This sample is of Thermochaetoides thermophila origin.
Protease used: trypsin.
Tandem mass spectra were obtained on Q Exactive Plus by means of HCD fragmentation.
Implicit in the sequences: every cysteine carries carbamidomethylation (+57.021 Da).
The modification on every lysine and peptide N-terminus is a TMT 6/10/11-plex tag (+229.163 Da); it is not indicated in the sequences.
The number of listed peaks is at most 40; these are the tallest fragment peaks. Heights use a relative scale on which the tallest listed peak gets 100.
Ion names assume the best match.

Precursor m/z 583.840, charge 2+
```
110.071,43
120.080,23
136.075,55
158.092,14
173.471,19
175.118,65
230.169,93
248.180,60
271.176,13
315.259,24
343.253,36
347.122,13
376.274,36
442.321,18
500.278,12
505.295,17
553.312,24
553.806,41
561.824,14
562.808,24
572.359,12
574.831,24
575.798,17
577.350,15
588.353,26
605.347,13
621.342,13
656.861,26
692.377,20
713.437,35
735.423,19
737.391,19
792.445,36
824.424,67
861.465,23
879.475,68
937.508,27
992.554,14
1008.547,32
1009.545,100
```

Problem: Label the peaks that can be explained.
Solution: {"230.169": "intact tag", "879.475": "b7+", "824.424": "y8+", "175.118": "y1+", "792.445": "b6+", "343.253": "b1+", "588.353": "b4+", "315.259": "a1+", "574.831": "parent-H2O++", "120.080": "immonium F", "861.465": "b7-H2O+", "737.391": "y7+", "735.423": "b5+", "992.554": "b8+", "158.092": "y1-NH3+", "271.176": "y2-NH3+"}

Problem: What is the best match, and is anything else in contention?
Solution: LSGTFGSIR
Assignment confidence: confident